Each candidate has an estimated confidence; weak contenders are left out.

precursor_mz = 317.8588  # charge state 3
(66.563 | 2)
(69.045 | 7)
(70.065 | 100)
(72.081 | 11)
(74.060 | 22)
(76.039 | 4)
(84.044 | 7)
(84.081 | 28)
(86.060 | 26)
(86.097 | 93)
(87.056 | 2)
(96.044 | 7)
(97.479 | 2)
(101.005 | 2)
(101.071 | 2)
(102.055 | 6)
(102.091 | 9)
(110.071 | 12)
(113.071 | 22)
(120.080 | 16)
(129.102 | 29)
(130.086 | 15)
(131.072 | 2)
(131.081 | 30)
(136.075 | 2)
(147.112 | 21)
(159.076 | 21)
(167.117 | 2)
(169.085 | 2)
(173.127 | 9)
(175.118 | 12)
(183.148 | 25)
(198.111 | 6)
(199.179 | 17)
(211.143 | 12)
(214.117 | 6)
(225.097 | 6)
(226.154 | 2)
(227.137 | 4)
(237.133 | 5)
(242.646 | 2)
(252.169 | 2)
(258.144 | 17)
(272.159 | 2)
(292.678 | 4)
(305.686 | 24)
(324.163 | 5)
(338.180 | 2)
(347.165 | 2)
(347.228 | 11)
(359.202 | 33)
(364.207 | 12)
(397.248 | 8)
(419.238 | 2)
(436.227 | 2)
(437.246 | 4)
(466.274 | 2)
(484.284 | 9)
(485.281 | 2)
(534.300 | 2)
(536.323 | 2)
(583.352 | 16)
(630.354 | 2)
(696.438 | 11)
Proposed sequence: GTPLVHSLK, probability 0.99
Modifications: none | Cleavages seen: 6 of 8 | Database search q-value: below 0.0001 | Protein match: Very long-chain fatty acid transport protein (FAT1, P38225) | Residues: 173-181 | Species: Saccharomyces cerevisiae | Neutral mass: 950.555 Da | Stretches of unproven order: G1-T2, S7-L8
Assignments: {"147.112": "y1", "74.060": "y1^2", "347.228": "y3", "484.284": "y4", "242.646": "y4^2", "583.352": "y5", "696.438": "y6", "397.248": "y7^2", "159.076": "b2", "129.102": "y1-H2O", "130.086": "y1-NH3", "466.274": "y4-H2O", "131.081": "a2", "183.148": "int PL-CO", "211.143": "int PL", "225.097": "int HS", "237.133": "int VH", "324.163": "int VHS", "338.180": "int HSL", "437.246": "int LVHS", "534.300": "int PLVHS", "70.065": "imm. P", "72.081": "imm. V", "84.081": "imm. K-NH3", "86.097": "imm. L/I", "110.071": "imm. H"}

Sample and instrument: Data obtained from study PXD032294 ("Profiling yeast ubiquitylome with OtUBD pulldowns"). Sample origin: Saccharomyces cerevisiae. Recorded for this sample: material: whole cell lysate, affinity pulldown eluate; medium: YPD; time: mid-exponential phase. Proteolysis: trypsin. Instrument for these spectra: Q Exactive.